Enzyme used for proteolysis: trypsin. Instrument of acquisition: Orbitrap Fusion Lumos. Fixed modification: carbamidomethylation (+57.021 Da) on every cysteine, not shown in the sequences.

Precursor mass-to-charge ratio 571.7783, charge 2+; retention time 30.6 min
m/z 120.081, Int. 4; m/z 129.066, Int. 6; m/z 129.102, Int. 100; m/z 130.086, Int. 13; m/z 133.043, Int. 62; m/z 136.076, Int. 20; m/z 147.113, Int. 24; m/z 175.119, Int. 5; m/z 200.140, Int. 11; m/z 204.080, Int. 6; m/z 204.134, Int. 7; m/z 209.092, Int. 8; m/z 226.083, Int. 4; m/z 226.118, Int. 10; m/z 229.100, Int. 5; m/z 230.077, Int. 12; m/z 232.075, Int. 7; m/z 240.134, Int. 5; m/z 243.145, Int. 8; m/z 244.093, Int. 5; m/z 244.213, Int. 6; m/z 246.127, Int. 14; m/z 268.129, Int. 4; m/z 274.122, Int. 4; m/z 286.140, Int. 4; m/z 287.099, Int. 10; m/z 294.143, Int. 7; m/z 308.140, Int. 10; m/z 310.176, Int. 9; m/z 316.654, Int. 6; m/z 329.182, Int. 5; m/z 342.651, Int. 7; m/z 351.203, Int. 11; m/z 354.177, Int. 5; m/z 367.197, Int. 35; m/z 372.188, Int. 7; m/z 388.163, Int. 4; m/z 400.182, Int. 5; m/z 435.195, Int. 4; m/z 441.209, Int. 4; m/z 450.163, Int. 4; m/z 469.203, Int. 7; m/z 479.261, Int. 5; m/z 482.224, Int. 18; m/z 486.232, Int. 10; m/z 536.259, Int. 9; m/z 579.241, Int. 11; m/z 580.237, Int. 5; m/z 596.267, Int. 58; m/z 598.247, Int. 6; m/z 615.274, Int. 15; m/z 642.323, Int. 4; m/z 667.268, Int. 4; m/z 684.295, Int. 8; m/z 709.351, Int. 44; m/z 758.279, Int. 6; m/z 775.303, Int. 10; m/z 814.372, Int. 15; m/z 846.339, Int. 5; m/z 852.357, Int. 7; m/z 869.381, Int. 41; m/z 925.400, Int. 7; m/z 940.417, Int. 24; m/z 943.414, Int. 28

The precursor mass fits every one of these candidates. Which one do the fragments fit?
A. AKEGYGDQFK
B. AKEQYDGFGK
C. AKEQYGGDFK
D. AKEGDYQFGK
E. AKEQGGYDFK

AKEGDYQFGK, listed as D. b and y ions matched: 6 for A, 8 for B, 6 for C, 10 for D and 7 for E.

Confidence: confident
What each peak is:
120.081	imm F
129.102	y1-H2O
130.086	y1-NH3
136.076	imm Y
147.113	y1
200.140	b2
204.134	y2
329.182	b3
351.203	y3
388.163	b7-NH3^2
479.261	y4
536.259	y9^2
642.323	y5
814.372	y7
925.400	y8-H2O
943.414	y8
Likely interfering peptide: NKENECACINDGYK, 3+, precursor 572.24. Ions: b2 243.145, y2 310.176, y3 367.197, b3 372.188, y4 482.224, b4 486.232, y5 596.267, b5 615.274, y6 709.351, b6 775.303, b7 846.339, y7 869.381, y8 940.417